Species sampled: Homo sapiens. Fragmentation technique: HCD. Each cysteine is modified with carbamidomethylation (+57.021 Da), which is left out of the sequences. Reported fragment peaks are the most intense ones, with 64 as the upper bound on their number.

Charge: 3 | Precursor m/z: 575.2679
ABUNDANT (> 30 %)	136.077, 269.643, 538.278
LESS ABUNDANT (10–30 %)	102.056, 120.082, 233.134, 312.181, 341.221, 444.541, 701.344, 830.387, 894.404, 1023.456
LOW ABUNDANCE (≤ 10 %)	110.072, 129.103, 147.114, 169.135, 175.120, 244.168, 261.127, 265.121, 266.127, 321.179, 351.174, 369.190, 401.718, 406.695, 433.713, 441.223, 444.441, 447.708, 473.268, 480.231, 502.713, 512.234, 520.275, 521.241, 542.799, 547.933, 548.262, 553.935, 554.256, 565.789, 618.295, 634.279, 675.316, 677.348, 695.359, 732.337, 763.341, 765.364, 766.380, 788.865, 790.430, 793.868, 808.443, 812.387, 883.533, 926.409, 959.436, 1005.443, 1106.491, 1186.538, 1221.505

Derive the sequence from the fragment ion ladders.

For the precursor at m/z 575.2679 in charge state 3+, the neutral mass is 1722.782 Da.

y series, reading in from the C-terminus, initial value water plus a proton (19.018):
y1 175.120: +156.102 = R
y2 312.181: +137.061 = H
y3 441.223: +129.042 = E
y4 538.278: +97.055 = P
y5 701.344: +163.066 = Y
y6 830.387: +129.043 = E
y7 959.436: +129.049 = E
y8 1106.491: +147.055 = F
What remains between the final y ion and the whole peptide (MH+)? 617.30 = an open gap

Here is the b series, read from the N-terminus and starting from a proton (1.007):
b2 261.127: +260.120 = a gap that could be L/I + M(+15.99), or P + Y
b ion 618.295: +357.168 = an open gap
b ion 765.364: +147.069 = F
b ion 894.404: +129.040 = E
b ion 1023.456: +129.052 = E

Result: [260.120 Da][357.168 Da]FEEYPEHR, incomplete where a mass is shown.

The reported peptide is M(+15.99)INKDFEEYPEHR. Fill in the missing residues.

260.120 = M(+15.99)I (calculated 260.119)
357.168 = NKD (calculated 357.165)
Whole peptide: calculated 1722.767 Da, measured 1722.782.

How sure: firm
Ion assignments:
m/z 175.120: y1
m/z 312.181: y2
m/z 441.223: y3
m/z 538.278: y4
m/z 269.643: y4 2+
m/z 701.344: y5
m/z 351.174: y5 2+
m/z 830.387: y6
m/z 959.436: y7
m/z 1106.491: y8
m/z 675.316: y10 2+
m/z 732.337: y11 2+
m/z 261.127: b2
m/z 618.295: b5
m/z 765.364: b6
m/z 894.404: b7
m/z 447.708: b7 2+
m/z 1023.456: b8
m/z 512.234: b8 2+
m/z 520.275: y4-H2O
m/z 812.387: y6-H2O
m/z 406.695: y6-H2O 2+
m/z 1005.443: b8-H2O
m/z 233.134: a2
m/z 553.935: p-CH4SO 3+
m/z 102.056: imm. E
m/z 110.072: imm. H
m/z 120.082: imm. F
m/z 136.077: imm. Y